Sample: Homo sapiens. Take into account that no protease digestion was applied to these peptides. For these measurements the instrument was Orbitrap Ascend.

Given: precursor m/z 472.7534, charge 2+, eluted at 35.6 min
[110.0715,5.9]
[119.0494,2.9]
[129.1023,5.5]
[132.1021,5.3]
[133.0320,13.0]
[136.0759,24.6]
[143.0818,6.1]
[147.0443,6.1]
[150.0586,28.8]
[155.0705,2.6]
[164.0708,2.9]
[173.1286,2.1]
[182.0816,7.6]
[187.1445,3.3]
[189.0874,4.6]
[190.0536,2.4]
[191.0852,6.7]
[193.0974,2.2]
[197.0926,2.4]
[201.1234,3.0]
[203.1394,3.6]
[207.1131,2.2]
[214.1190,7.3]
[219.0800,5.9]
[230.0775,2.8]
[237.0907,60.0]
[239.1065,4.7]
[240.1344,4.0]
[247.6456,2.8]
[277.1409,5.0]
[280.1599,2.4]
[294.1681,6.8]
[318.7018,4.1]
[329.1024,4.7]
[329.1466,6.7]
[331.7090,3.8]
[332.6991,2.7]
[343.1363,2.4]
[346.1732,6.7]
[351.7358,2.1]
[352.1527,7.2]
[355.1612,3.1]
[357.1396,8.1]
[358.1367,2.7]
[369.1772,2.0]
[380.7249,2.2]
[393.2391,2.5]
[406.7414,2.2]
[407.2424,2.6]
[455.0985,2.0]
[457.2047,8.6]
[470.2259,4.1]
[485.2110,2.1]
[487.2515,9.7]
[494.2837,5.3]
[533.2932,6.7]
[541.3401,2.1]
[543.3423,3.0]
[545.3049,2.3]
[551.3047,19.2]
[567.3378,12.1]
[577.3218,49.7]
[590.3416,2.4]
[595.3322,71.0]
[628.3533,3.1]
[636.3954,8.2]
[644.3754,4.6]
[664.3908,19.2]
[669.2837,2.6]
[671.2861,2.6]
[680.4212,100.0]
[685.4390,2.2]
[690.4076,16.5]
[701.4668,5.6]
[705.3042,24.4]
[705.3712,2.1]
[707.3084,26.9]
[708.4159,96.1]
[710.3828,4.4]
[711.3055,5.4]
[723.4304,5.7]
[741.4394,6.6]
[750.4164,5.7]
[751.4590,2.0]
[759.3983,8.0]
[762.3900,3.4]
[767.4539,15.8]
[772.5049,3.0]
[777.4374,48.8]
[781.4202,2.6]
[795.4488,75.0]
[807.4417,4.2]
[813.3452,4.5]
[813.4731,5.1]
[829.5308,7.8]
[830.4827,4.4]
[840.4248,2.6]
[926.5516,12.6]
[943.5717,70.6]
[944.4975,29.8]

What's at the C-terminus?
The residue is methionine (M).

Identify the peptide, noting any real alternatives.
HRVTTISM (confidence 99%)

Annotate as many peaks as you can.
110.0715 immonium H | 150.0586 y1 | 173.1286 internal VT-CO | 201.1234 internal VT | 219.0800 y2-H2O | 237.0907 y2 | 247.6456 b4(2+) | 277.1409 b2-NH3 | 294.1681 b2 | 393.2391 b3 | 494.2837 b4 | 567.3378 a5 | 577.3218 b5-H2O | 595.3322 b5 | 680.4212 a6 | 690.4076 b6-H2O | 708.4159 b6 | 767.4539 a7 | 777.4374 b7-H2O | 795.4488 b7 | 807.4417 y7 | 944.4975 parent
Looks chimeric with: NGATRKLAL (2+, m/z 472.29): 132.1021 y1 | 203.1394 y2 | 628.3533 b6 | 701.4668 y6 | 741.4394 b7 | 772.5049 y7 | 829.5308 y8